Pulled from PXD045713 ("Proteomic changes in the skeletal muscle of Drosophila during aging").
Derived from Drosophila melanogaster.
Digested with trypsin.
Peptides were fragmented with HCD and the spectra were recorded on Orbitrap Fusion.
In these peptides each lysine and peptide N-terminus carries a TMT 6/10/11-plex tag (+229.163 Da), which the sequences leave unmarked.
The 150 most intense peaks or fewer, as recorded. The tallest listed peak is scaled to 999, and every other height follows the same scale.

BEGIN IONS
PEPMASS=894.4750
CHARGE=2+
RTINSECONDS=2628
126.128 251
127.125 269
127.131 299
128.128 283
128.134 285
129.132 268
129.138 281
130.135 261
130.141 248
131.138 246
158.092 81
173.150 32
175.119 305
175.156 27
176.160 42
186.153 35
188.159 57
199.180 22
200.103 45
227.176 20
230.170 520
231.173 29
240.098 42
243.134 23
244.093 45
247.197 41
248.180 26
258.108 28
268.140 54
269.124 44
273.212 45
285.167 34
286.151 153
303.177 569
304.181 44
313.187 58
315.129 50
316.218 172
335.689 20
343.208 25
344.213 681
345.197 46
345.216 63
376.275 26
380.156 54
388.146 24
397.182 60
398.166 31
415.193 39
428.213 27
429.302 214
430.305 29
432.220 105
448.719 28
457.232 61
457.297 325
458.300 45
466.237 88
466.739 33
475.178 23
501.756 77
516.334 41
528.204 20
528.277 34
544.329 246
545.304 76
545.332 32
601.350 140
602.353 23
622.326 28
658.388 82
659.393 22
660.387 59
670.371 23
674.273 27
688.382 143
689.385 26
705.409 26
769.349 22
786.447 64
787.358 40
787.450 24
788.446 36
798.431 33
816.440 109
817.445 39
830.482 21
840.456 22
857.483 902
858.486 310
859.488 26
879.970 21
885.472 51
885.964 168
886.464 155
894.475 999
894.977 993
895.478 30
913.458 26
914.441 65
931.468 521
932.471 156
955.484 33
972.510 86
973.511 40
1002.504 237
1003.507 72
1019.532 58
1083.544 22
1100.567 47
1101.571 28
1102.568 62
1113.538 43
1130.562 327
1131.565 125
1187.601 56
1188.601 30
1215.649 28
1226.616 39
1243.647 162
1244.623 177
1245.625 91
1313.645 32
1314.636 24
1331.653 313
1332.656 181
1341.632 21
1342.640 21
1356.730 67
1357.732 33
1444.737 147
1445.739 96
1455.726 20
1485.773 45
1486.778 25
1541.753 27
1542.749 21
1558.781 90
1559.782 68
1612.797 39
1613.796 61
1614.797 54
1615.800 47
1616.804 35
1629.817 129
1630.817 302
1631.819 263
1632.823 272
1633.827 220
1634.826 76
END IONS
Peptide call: NLSGSQDAQLIEQR
Conf.: 99%
Competing matches: none close
Monoisotopic mass: 1786.9376 Da
Precursor mass error: -1.2 ppm
Backbone bonds with an ion: 13 of 13
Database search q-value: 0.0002
Measured neutral mass: 1786.935 Da
Fragment ions:
reporter ion	126.128
reporter ion	127.125
reporter ion	127.131
reporter ion	128.128
reporter ion	128.134
reporter ion	129.132
reporter ion	129.138
reporter ion	130.135
reporter ion	130.141
reporter ion	131.138
y1-NH3+	158.092
y1+	175.119
int LI-CO	199.180
int AQ	200.103
int LI	227.176
cleaved tag	230.170
cleaved tag 13C	231.173
int EQ-H2O	240.098
int IE	243.134
int QD	244.093
int EQ	258.108
y2-H2O+	285.167
y2-NH3+	286.151
y2+	303.177
y2+ 13C	304.181
int AQL	313.187
int QDA	315.129
a1+	316.218
b1+	344.213
b1+ 13C	345.216
int GSQD	388.146
y3-NH3+	415.193
int DAQL	428.213
a2+	429.302
a2+ 13C	430.305
y3+	432.220
b2+	457.297
b2+ 13C	458.300
a3+	516.334
y4-NH3+	528.277
b3+	544.329
y4+	545.304
b3+ 13C	545.332
b4+	601.350
b4+ 13C	602.353
y5+	658.388
y5+ 13C	659.393
a5+	660.387
b5-H2O+	670.371
b5+	688.382
b5+ 13C	689.385
y6+	786.447
y6+ 13C	787.450
a6+	788.446
b6-H2O+	798.431
b6+	816.440
b6+ 13C	817.445
y7-NH3+	840.456
y7+	857.483
y7+ 13C	858.486
y7+ 13C2	859.488
precursor-H2O++	885.472
precursor-NH3++	885.964
precursor-NH3++ 13C	886.464
precursor++	894.475
precursor++ 13C	894.977
precursor++ 13C2	895.478
b7-H2O+	913.458
b7-NH3+	914.441
b7+	931.468
b7+ 13C	932.471
y8-NH3+	955.484
y8+	972.510
y8+ 13C	973.511
b8+	1002.504
b8+ 13C	1003.507
y9-NH3+	1083.544
y9+	1100.567
y9+ 13C	1101.571
a9+	1102.568
b9-NH3+	1113.538
b9+	1130.562
b9+ 13C	1131.565
y10+	1187.601
y10+ 13C	1188.601
a10+	1215.649
b10-NH3+	1226.616
b10+	1243.647
y11+	1244.623
y11+ 13C	1245.625
y12-H2O+	1313.645
y12+	1331.653
y12+ 13C	1332.656
b11+	1356.730
b11+ 13C	1357.732
y13+	1444.737
y13+ 13C	1445.739
b12+	1485.773
b12+ 13C	1486.778